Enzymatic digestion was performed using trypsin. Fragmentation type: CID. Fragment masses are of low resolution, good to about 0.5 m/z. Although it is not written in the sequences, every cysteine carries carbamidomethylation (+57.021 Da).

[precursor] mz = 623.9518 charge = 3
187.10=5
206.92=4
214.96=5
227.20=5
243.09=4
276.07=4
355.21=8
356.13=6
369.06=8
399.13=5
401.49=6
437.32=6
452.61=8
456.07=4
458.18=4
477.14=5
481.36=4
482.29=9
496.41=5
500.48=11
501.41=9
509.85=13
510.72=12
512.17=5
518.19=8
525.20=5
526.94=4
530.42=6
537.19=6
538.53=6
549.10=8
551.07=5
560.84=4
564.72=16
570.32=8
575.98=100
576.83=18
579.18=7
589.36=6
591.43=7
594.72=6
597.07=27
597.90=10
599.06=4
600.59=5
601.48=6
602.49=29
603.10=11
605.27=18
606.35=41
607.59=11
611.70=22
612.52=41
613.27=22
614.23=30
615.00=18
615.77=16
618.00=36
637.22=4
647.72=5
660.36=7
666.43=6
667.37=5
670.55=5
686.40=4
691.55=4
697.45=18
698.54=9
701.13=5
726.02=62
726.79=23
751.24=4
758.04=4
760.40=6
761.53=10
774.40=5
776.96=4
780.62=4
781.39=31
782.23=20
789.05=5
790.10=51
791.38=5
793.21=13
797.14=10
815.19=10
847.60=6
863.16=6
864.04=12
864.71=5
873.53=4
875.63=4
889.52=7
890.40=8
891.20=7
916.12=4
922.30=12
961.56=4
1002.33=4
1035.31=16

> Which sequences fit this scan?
{"GSM[+15.9949]QGCCSILFTLHSR": "99%"}

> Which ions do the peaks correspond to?
512.17,y4+
760.40,y6+ +FT
873.53,y7+ +L
697.45,y11++
726.02,y12++ +G
790.10,y13++ +Q
575.98,y14+++ +M[+15.9949]
605.27,y15+++ +S
477.14,b5+
637.22,b6+ +C
797.14,b7+ +C